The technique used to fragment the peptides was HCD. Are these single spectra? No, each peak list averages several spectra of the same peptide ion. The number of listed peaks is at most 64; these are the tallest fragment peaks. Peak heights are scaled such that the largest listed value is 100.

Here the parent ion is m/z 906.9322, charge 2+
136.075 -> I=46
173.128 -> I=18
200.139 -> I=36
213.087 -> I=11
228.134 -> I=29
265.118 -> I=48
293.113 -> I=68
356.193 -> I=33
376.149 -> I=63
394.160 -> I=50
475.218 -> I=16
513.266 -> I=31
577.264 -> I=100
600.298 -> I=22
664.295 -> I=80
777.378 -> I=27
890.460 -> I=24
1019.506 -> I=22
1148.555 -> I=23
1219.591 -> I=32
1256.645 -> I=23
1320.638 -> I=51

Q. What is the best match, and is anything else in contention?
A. {"YETVTAEELLSPM(+15.99)ADK": "very high, 99%"}

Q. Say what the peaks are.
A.
577.26	y5
664.30	y6
293.11	b2
376.15	b3-H2O
1320.64	y12
394.16	b3
265.12	a2
136.08	Imm-Y
1219.59	y11
513.27	y5-CH4SO
777.38	y7
890.46	y8
1256.65	y12-CH4SO
1148.56	y10
600.30	y6-CH4SO
1019.51	y9
475.22	b4-H2O

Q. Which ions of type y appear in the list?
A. y5, y6, y7, y8, y9, y10, y11 and y12.

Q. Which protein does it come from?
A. Respiratory nitrate reductase 1 alpha chain (narG, P09152), residues 621 to 636.

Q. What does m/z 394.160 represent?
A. What appears at m/z 394.160 is b3, namely the first 3 residues (YET), charge 1+.

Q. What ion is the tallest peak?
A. Peak m/z 577.264 -> y5: the last 5 residues (PMADK), charge 1+.